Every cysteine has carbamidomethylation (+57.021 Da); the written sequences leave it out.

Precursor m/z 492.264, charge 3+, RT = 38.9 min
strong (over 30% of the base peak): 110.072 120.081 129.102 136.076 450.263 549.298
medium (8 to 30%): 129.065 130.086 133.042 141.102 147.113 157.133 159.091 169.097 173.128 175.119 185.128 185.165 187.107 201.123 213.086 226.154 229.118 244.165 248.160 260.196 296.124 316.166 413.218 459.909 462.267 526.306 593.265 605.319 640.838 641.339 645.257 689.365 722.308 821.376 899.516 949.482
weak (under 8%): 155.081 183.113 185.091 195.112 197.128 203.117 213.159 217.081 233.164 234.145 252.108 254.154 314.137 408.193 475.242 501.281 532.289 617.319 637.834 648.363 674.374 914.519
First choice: PPAFIKVENACTK
How sure: firm, 99%
Mods: only the fixed ones
Chemical formula: C66H107N17O19S
Calculated monoisotopic mass: 1473.7650 Da
Share of listed intensity explained: 40%
Bond coverage: 11 of 12
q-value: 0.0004
Species: Homo sapiens
Neutral mass: 1473.770 Da
Residues whose order the peaks leave open: N9-A10
Annotated peaks: 120.081 Imm-F; 129.102 y1-H2O; 130.086 y1-NH3; 133.042 Imm-C(cam); 147.113 y1; 195.112 b2; 248.160 y2; 316.166 internal PAF; 408.193 y3; 413.218 b4; 459.909 y12^3+; 475.242 y8^2+; 526.306 b5; 593.265 y5; 605.319 y10^2+; 640.838 y11^2+; 641.339 y11^2+ M+1; 689.365 y12^2+; 722.308 y6; 821.376 y7; 949.482 y8

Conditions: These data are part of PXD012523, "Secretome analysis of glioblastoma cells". This one is from Homo sapiens. The sample: strain: LN308 glioblastoma cell line; material: conditioned medium (secretome); medium: serum-free DMEM; extract: ethanol-precipitated proteins, tryptic digest. Digestion was done with trypsin. MS2 spectra: HCD, acquired on Q Exactive.